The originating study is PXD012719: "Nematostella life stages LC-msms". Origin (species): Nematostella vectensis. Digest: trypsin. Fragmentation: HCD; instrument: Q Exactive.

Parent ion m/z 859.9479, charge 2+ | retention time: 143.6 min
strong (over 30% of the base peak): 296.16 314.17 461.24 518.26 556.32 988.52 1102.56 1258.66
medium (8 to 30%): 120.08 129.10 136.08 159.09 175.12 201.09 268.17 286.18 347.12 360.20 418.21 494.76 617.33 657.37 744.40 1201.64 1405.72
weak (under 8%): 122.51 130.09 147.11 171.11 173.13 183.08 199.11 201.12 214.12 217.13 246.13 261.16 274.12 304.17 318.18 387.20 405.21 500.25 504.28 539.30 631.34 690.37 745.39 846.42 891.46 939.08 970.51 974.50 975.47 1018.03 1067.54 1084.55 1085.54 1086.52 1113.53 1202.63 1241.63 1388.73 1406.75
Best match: [Acetyl]-ASLFGVNPFSTPVGQR
Certainty: confident, 99%
Formula: C78H119N21O23
Error: +1.4 ppm
Explained intensity: 84%
Cleavages seen: 11 of 15
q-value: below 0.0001
Species: Nematostella vectensis
Peak annotations: 120.08 (Imm-F), 171.11 (internal TP-CO), 173.13 (internal SL-CO), 175.12 (y1), 183.08 (b2-H2O), 199.11 (internal TP), 201.09 (b2), 201.12 (internal SL), 214.12 (internal VN), 261.16 (internal LF), 286.18 (a3), 296.16 (b3-H2O), 304.17 (internal FGV), 314.17 (b3), 318.18 (internal LFG), 360.20 (y3), 405.21 (internal SLFG), 418.21 (internal FGVN), 461.24 (b4), 494.76 (y9^2), 500.25 (b5-H2O), 518.26 (b5), 539.30 (y5-NH3), 556.32 (y5), 617.33 (b6), 657.37 (y6), 744.40 (y7), 970.51 (y9-H2O), 988.52 (y9), 1084.55 (y10-H2O), 1085.54 (y10-NH3), 1102.56 (y10), 1201.64 (y11), 1241.63 (y12-NH3), 1258.66 (y12), 1405.72 (y13)